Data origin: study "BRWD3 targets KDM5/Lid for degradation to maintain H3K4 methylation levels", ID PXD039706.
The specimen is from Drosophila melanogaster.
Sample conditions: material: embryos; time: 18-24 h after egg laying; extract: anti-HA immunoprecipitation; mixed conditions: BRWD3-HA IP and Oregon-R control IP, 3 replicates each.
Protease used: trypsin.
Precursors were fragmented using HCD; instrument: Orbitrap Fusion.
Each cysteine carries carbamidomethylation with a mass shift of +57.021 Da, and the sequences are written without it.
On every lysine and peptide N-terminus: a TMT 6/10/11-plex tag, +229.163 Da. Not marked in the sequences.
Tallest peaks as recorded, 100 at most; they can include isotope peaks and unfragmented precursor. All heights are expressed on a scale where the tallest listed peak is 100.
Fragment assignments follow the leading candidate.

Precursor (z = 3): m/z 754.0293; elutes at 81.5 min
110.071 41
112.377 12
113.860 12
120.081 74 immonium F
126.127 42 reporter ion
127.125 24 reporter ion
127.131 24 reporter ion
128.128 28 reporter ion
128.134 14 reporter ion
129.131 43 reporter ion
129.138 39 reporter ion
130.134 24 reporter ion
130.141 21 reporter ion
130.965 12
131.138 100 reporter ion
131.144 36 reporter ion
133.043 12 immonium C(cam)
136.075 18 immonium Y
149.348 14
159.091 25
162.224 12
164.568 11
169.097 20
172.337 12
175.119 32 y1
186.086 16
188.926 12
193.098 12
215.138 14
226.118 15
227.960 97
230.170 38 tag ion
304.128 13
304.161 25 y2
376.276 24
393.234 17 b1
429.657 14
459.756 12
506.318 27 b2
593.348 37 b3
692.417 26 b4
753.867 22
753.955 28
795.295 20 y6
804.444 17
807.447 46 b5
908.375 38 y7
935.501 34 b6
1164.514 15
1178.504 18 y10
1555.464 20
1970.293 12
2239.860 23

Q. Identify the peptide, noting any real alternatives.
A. YLSVDQFGNVLCESDER
Confidence in the match: near certain
Runners-up: -

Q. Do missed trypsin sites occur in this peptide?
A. No missed sites.

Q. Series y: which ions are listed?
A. y1, y2, y6, y7 and y10.

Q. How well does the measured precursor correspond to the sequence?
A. By calculation the m/z is 754.0300, which means an error of -0.9 ppm.